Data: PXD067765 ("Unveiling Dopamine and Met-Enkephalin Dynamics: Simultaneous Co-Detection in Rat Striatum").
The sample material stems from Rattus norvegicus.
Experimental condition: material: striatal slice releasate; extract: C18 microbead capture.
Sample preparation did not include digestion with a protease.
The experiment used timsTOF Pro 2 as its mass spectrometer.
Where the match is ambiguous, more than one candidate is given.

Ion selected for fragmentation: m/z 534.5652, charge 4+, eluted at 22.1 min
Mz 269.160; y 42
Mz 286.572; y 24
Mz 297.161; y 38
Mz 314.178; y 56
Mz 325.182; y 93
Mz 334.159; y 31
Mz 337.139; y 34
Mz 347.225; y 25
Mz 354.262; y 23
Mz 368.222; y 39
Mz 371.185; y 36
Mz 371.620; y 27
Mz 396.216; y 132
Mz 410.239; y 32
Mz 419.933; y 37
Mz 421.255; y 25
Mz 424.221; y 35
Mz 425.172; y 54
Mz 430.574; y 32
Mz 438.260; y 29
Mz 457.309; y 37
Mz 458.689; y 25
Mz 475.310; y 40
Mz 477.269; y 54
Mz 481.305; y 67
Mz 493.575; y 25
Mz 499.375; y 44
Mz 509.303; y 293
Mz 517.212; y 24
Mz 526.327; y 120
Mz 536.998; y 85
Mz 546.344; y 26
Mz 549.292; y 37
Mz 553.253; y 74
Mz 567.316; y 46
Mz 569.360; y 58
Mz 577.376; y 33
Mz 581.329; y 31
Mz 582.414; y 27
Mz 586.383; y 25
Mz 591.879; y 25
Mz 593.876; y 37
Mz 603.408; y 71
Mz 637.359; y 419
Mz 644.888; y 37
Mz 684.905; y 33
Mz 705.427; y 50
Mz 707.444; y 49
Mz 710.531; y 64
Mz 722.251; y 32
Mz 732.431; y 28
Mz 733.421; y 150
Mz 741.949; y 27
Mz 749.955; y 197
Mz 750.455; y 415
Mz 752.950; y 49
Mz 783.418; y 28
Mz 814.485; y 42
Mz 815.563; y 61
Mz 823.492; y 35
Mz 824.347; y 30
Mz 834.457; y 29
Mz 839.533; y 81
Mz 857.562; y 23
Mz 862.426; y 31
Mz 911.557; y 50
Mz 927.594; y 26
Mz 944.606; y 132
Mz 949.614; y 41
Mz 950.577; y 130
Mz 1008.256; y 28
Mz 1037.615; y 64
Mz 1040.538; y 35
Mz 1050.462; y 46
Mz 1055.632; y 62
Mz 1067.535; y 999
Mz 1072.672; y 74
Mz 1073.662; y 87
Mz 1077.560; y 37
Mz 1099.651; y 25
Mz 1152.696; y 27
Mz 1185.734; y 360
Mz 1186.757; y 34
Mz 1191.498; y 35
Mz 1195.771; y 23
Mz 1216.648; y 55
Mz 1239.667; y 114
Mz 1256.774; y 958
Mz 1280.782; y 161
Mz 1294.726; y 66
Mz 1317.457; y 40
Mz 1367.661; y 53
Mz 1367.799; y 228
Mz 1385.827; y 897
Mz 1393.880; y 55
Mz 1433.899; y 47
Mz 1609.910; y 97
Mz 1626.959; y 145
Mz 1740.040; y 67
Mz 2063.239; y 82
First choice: APGAVLQIEALQEVLKKLKS
Match probability: 99%
Molecular formula: C97H171N25O28
Monoisotopic mass: 2134.2725 Da
Mass error: -19.1 ppm
Intensity explained: 57%
Bond coverage: 12 of 19
Observed mass: 2134.232 Da
Annotated peaks:
- int(PGAV), 325.182
- y3, 347.225
- a5, 368.222
- int(QIE), 371.185
- b5, 396.216
- int(PGAVL), 438.260
- y4-18, 457.309
- y4, 475.310
- a6, 481.305
- b6, 509.303
- y5-17, 586.383
- y5, 603.408
- b7, 637.359
- y12-17^2, 684.905
- b8-18, 732.431
- b8-17, 733.421
- y13^2, 749.955
- b8, 750.455
- y7, 815.563
- y16-17^2, 911.557
- y8-17, 927.594
- y8, 944.606
- y9-17, 1055.632
- y9, 1072.672
- y9 iso1, 1073.662
- y10, 1185.734
- y10 iso1, 1186.757
- y11, 1256.774
- y12-18, 1367.799
- y12, 1385.827
- y14-17, 1609.910
- y14, 1626.959
- y15, 1740.040